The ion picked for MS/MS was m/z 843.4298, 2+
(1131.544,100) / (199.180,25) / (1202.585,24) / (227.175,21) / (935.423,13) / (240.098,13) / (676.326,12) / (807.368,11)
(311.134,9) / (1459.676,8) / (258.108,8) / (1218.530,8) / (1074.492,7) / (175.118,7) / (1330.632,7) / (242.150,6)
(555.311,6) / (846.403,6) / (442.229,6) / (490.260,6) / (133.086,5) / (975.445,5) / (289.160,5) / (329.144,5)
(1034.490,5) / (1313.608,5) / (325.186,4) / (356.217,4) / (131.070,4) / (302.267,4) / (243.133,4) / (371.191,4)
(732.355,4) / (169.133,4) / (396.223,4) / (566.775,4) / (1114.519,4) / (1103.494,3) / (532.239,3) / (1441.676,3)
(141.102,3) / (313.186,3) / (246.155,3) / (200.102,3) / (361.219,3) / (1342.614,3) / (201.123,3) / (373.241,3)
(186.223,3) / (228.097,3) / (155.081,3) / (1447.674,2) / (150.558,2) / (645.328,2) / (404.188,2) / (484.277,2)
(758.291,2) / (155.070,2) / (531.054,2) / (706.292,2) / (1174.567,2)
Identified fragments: 175.118 -> y1, 361.219 -> y3, 490.260 -> y4, 676.326 -> y6, 807.368 -> y7, 404.188 -> y7++, 935.423 -> y8, 1034.490 -> y9, 1131.544 -> y10, 1202.585 -> y11, 1330.632 -> y12, 1459.676 -> y13, 227.175 -> b2, 356.217 -> b3, 484.277 -> b4, 555.311 -> b5, 1114.519 -> y10-NH3, 1313.608 -> y12-NH3, 1441.676 -> y13-H2O, 199.180 -> a2, 200.102 -> int. QA, 240.098 -> int. EQ-H2O, 243.133 -> int. IE, 258.108 -> int. EQ, 311.134 -> int. EQA-H2O, 325.186 -> int. PVQ, 329.144 -> int. EQA, 371.191 -> int. IEQ, 396.223 -> int. QAPV, 442.229 -> int. IEQA
Match: LIEQAPVQMGEESVR (confident, 99%)
Bond coverage: 11 of 14 | Protein: Telomere-associated protein RIF1 (Rif1, Q6PR54) | Species: Mus musculus | Observed mass: 1684.845 Da | Order not fixed by the main ion series: G10-E11, S13-V14

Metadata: The specimen is from Mus musculus. Conditions of this sample: strain: AML12; material: hepatocyte cell line cells; genotype: doxycycline-inducible Uhrf2-BioID; treatment: doxycycline + MG-132; dose: doxycycline 10 ug/ml, MG-132 5 uM; medium: DMEM, 10% FBS, 1% penicillin/streptomycin, 50 uM biotin; extract: streptavidin pull-down of biotinylated proteins. Enzyme: trypsin. Tandem mass spectra were obtained on Q Exactive HF.